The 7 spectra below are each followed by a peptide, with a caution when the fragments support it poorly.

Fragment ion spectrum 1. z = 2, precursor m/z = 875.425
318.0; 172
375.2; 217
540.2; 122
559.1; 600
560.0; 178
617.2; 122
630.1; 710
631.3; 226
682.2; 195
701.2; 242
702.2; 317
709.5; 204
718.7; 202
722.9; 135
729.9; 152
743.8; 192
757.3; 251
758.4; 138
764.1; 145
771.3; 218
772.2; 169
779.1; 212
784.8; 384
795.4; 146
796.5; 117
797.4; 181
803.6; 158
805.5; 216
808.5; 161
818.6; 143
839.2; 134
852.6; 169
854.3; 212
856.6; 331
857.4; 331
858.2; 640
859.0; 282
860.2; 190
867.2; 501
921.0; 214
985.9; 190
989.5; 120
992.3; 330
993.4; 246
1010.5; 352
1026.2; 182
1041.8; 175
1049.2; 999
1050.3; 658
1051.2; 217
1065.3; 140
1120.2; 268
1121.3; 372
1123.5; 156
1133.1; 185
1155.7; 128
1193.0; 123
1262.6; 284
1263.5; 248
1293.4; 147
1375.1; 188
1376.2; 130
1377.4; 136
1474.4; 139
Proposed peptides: no reliable match

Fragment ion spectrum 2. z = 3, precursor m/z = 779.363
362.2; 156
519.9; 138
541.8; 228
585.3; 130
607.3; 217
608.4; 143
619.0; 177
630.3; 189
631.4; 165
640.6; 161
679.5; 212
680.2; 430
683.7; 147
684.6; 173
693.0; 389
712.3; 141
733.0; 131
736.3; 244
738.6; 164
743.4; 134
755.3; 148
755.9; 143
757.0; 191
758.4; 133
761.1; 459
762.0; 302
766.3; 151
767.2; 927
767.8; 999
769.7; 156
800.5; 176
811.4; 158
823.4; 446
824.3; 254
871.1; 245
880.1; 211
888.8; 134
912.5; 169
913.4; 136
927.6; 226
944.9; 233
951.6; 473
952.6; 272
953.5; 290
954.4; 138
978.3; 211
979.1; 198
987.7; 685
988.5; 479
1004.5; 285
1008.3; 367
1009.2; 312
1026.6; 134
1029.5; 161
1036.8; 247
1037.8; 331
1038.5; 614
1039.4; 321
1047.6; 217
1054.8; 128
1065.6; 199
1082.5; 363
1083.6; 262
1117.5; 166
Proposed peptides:
  QIGMFSFTGLSQSQSENMTNK isolated at M+1 | 99%
Intensity explained: 41% | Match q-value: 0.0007 | Protein: Aspartate aminotransferase (KP509_20G012700, A0A8T2SEZ2)
Ion assignments:
362.2; 156 y3
519.9; 138 none
541.8; 228 b10++
585.3; 130 b11++
607.3; 217 y5
608.4; 143 none
619.0; 177 none
630.3; 189 none
631.4; 165 none
640.6; 161 none
679.5; 212 none
680.2; 430 none
683.7; 147 none
684.6; 173 none
693.0; 389 b13++
712.3; 141 y13++
733.0; 131 none
736.3; 244 y6
738.6; 164 none
743.4; 134 none
755.3; 148 none
755.9; 143 none
757.0; 191 b14++
758.4; 133 none
761.1; 459 none
762.0; 302 none
766.3; 151 none
767.2; 927 none
767.8; 999 none
769.7; 156 none
800.5; 176 b15++
811.4; 158 b7
823.4; 446 y7
824.3; 254 y7 iso1
871.1; 245 none
880.1; 211 y16++
888.8; 134 none
912.5; 169 b8
913.4; 136 none
927.6; 226 none
944.9; 233 none
951.6; 473 y8
952.6; 272 y8 iso1
953.5; 290 y17++
954.4; 138 none
978.3; 211 none
979.1; 198 none
987.7; 685 b18++
988.5; 479 none
1004.5; 285 none
1008.3; 367 none
1009.2; 312 none
1026.6; 134 none
1029.5; 161 none
1036.8; 247 none
1037.8; 331 b19++
1038.5; 614 y9
1039.4; 321 y9 iso1
1047.6; 217 y19++
1054.8; 128 none
1065.6; 199 none
1082.5; 363 b10
1083.6; 262 b10 iso1
1117.5; 166 none

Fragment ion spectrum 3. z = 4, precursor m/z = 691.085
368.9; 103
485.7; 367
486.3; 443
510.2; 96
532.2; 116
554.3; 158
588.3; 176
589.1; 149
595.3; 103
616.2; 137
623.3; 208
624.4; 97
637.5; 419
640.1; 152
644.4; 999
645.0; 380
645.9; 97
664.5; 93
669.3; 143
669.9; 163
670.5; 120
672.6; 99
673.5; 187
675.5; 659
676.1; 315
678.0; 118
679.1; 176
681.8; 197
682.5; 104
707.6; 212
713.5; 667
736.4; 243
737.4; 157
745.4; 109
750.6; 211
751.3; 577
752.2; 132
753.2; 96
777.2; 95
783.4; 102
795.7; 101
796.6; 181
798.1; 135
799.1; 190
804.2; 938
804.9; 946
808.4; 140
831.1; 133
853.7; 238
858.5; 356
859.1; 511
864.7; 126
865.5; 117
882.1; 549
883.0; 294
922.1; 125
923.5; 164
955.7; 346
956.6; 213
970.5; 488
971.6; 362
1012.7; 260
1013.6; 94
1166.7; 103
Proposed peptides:
  DAYC(cam)LLNFGDSITTDHISPAGNIHK isolated at M+2 | 98%
Intensity explained: 32% | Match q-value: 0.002
Ion assignments:
368.9; 103 y7++ or b6++
485.7; 367 none
486.3; 443 none
510.2; 96 b4
532.2; 116 none
554.3; 158 none
588.3; 176 none
589.1; 149 none
595.3; 103 none
616.2; 137 none
623.3; 208 b5
624.4; 97 b5 iso1
637.5; 419 y18+++
640.1; 152 none
644.4; 999 none
645.0; 380 none
645.9; 97 none
664.5; 93 none
669.3; 143 none
669.9; 163 none
670.5; 120 none
672.6; 99 none
673.5; 187 none
675.5; 659 y19+++
676.1; 315 none
678.0; 118 none
679.1; 176 none
681.8; 197 none
682.5; 104 none
707.6; 212 none
713.5; 667 y20+++
736.4; 243 y7 or b6
737.4; 157 none
745.4; 109 none
750.6; 211 none
751.3; 577 none
752.2; 132 none
753.2; 96 none
777.2; 95 none
783.4; 102 none
795.7; 101 none
796.6; 181 none
798.1; 135 none
799.1; 190 none
804.2; 938 y22+++
804.9; 946 none
808.4; 140 none
831.1; 133 none
853.7; 238 y16++
858.5; 356 y23+++
859.1; 511 none
864.7; 126 none
865.5; 117 none
882.1; 549 y17++
883.0; 294 none
922.1; 125 none
923.5; 164 none
955.7; 346 y18++
956.6; 213 none
970.5; 488 none
971.6; 362 none
1012.7; 260 y19++ or b18++
1013.6; 94 none
1166.7; 103 none

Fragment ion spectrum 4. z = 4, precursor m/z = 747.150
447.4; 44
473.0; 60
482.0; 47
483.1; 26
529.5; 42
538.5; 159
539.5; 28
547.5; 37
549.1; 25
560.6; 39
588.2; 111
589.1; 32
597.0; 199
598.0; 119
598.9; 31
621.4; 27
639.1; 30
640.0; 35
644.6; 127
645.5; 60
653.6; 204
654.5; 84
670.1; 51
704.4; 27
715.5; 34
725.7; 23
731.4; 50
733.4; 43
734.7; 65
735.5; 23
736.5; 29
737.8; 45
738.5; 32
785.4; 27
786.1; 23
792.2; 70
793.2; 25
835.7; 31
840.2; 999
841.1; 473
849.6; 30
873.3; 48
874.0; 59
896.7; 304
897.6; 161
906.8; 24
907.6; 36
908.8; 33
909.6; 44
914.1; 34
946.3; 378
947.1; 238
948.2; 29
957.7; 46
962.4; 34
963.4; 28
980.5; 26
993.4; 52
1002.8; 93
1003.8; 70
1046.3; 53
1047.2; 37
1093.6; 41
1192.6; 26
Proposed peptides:
  HIADLAGNTSLVLPVPAFNVINGGSHAGNK isolated at M+2 | 80%
Ion assignments:
447.4; 44 none
473.0; 60 none
482.0; 47 none
483.1; 26 none
529.5; 42 none
538.5; 159 none
539.5; 28 none
547.5; 37 none
549.1; 25 none
560.6; 39 none
588.2; 111 none
589.1; 32 none
597.0; 199 b12++
598.0; 119 none
598.9; 31 none
621.4; 27 none
639.1; 30 none
640.0; 35 none
644.6; 127 none
645.5; 60 none
653.6; 204 b13++
654.5; 84 none
670.1; 51 y7
704.4; 27 none
715.5; 34 none
725.7; 23 none
731.4; 50 none
733.4; 43 none
734.7; 65 none
735.5; 23 none
736.5; 29 none
737.8; 45 none
738.5; 32 none
785.4; 27 none
786.1; 23 none
792.2; 70 b8
793.2; 25 b8 iso1
835.7; 31 none
840.2; 999 y17++
841.1; 473 none
849.6; 30 none
873.3; 48 none
874.0; 59 none
896.7; 304 y18++
897.6; 161 none
906.8; 24 none
907.6; 36 none
908.8; 33 none
909.6; 44 none
914.1; 34 none
946.3; 378 y19++ or b29+++
947.1; 238 none
948.2; 29 none
957.7; 46 none
962.4; 34 none
963.4; 28 none
980.5; 26 none
993.4; 52 none
1002.8; 93 y20++
1003.8; 70 none
1046.3; 53 none
1047.2; 37 none
1093.6; 41 none
1192.6; 26 none

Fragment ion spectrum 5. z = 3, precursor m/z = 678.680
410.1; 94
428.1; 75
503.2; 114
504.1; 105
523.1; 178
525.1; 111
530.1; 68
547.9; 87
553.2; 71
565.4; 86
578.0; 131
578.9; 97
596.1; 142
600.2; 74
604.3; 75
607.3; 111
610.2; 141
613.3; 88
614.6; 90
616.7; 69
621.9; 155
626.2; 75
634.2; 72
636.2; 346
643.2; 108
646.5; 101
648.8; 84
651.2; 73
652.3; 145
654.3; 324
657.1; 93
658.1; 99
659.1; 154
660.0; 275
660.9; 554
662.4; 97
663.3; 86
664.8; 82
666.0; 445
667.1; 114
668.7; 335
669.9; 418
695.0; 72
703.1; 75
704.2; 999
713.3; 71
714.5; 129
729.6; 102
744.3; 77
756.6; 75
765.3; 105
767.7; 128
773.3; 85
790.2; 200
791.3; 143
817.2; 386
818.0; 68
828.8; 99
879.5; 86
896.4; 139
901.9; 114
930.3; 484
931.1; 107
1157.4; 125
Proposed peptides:
  EQQITIQSSGGLSEADIQK isolated at M+2 | 80%
  EQQITIQSSGGLSEADIEK isolated at M+1 | 5%
Different peptides fit this precursor.
Ion assignments (best match):
410.1; 94 none
428.1; 75 none
503.2; 114 y4
504.1; 105 none
523.1; 178 none
525.1; 111 none
530.1; 68 none
547.9; 87 none
553.2; 71 y11++
565.4; 86 b11++
578.0; 131 none
578.9; 97 none
596.1; 142 none
600.2; 74 b5
604.3; 75 none
607.3; 111 none
610.2; 141 none
613.3; 88 none
614.6; 90 none
616.7; 69 none
621.9; 155 b12++
626.2; 75 none
634.2; 72 none
636.2; 346 none
643.2; 108 none
646.5; 101 none
648.8; 84 none
651.2; 73 none
652.3; 145 none
654.3; 324 none
657.1; 93 none
658.1; 99 none
659.1; 154 none
660.0; 275 none
660.9; 554 none
662.4; 97 none
663.3; 86 none
664.8; 82 none
666.0; 445 none
667.1; 114 none
668.7; 335 none
669.9; 418 none
695.0; 72 none
703.1; 75 none
704.2; 999 none
713.3; 71 b6
714.5; 129 none
729.6; 102 none
744.3; 77 none
756.6; 75 b15-H2O++
765.3; 105 b15++
767.7; 128 y15++
773.3; 85 y7-NH3
790.2; 200 y7
791.3; 143 none
817.2; 386 none
818.0; 68 none
828.8; 99 none
879.5; 86 none
896.4; 139 none
901.9; 114 none
930.3; 484 none
931.1; 107 none
1157.4; 125 none

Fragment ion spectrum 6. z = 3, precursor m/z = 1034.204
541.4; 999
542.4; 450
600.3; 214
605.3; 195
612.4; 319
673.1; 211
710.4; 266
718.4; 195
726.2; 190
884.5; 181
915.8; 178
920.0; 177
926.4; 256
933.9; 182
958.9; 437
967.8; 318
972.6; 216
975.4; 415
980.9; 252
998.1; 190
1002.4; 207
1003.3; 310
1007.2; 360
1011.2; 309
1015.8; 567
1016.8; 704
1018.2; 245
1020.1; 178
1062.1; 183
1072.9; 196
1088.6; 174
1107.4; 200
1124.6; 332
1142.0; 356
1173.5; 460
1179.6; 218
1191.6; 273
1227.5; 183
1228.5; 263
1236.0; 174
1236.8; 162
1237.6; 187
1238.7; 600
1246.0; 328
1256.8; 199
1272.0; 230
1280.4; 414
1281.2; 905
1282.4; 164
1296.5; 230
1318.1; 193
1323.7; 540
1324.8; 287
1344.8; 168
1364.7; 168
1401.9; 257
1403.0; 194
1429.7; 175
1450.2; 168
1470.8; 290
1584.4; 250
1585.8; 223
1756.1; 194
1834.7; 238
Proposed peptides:
  NAIQEAVANAELVFITAGMGGGTGSGAAPVVAR isolated at M+1 | 85%
Intensity explained: 25% | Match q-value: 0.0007 | Protein: Uncharacterized protein (KP509_17G059300, A0A8T2SZT7)
Ion assignments:
541.4; 999 y5
542.4; 450 y5 iso1
600.3; 214 none
605.3; 195 none
612.4; 319 y6
673.1; 211 y16++
710.4; 266 none
718.4; 195 none
726.2; 190 b7
884.5; 181 y10
915.8; 178 none
920.0; 177 none
926.4; 256 none
933.9; 182 none
958.9; 437 none
967.8; 318 none
972.6; 216 b19++
975.4; 415 none
980.9; 252 none
998.1; 190 none
1002.4; 207 none
1003.3; 310 none
1007.2; 360 none
1011.2; 309 none
1015.8; 567 none
1016.8; 704 none
1018.2; 245 none
1020.1; 178 none
1062.1; 183 none
1072.9; 196 none
1088.6; 174 none
1107.4; 200 none
1124.6; 332 none
1142.0; 356 none
1173.5; 460 none
1179.6; 218 none
1191.6; 273 none
1227.5; 183 none
1228.5; 263 none
1236.0; 174 none
1236.8; 162 none
1237.6; 187 y27++
1238.7; 600 none
1246.0; 328 none
1256.8; 199 none
1272.0; 230 none
1280.4; 414 b28++
1281.2; 905 none
1282.4; 164 none
1296.5; 230 none
1318.1; 193 none
1323.7; 540 b13
1324.8; 287 b13 iso1
1344.8; 168 y16
1364.7; 168 none
1401.9; 257 none
1403.0; 194 none
1429.7; 175 none
1450.2; 168 none
1470.8; 290 b14
1584.4; 250 none
1585.8; 223 none
1756.1; 194 b17
1834.7; 238 none

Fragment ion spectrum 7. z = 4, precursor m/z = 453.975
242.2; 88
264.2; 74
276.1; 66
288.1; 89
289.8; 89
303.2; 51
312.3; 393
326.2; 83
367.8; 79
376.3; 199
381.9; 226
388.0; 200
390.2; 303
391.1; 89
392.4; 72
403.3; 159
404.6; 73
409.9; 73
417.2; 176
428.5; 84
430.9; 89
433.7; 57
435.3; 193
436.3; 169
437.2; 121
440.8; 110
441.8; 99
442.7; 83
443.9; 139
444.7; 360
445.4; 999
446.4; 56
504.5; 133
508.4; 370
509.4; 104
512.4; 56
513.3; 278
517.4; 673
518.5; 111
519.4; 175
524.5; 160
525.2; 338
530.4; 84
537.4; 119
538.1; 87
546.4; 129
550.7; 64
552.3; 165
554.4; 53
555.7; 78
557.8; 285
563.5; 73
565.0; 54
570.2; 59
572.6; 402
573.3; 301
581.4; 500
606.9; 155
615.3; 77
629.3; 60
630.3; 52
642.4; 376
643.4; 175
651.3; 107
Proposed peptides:
  FKDIFQEVYDGHWK isolated at M+1 | 99%
Intensity explained: 20% | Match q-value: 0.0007 | Protein: Isocitrate dehydrogenase [NADP] (KP509_21G023100, A0A8T2SA62)
Ion assignments:
242.2; 88 none
264.2; 74 none
276.1; 66 b2
288.1; 89 none
289.8; 89 none
303.2; 51 none
312.3; 393 none
326.2; 83 b5++
367.8; 79 none
376.3; 199 none
381.9; 226 none
388.0; 200 none
390.2; 303 b6++
391.1; 89 none
392.4; 72 none
403.3; 159 none
404.6; 73 none
409.9; 73 none
417.2; 176 none
428.5; 84 none
430.9; 89 none
433.7; 57 none
435.3; 193 none
436.3; 169 none
437.2; 121 none
440.8; 110 none
441.8; 99 none
442.7; 83 none
443.9; 139 none
444.7; 360 none
445.4; 999 none
446.4; 56 none
504.5; 133 b8++ or b4
508.4; 370 none
509.4; 104 none
512.4; 56 none
513.3; 278 none
517.4; 673 y8++
518.5; 111 none
519.4; 175 none
524.5; 160 none
525.2; 338 none
530.4; 84 none
537.4; 119 none
538.1; 87 none
546.4; 129 none
550.7; 64 none
552.3; 165 none
554.4; 53 none
555.7; 78 none
557.8; 285 none
563.5; 73 none
565.0; 54 none
570.2; 59 none
572.6; 402 none
573.3; 301 none
581.4; 500 y9++
606.9; 155 none
615.3; 77 none
629.3; 60 none
630.3; 52 none
642.4; 376 y5
643.4; 175 none
651.3; 107 b5

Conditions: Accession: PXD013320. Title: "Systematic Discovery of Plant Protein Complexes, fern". Species sampled: Ceratopteris richardii. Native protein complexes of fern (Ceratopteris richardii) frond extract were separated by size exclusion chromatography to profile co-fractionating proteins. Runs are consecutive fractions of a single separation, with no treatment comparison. Frozen fronds powdered, extracted in Tris/NaCl/NP40 buffer, fractionated by SEC (BioSep SEC-s4000), SP3 bead digestion with trypsin, C18 desalting, Orbitrap Fusion data-dependent CID, 75 min gradient. The sample was digested using trypsin. MS instrument: Orbitrap Fusion. Expect fragment mass errors of up to 0.5 m/z.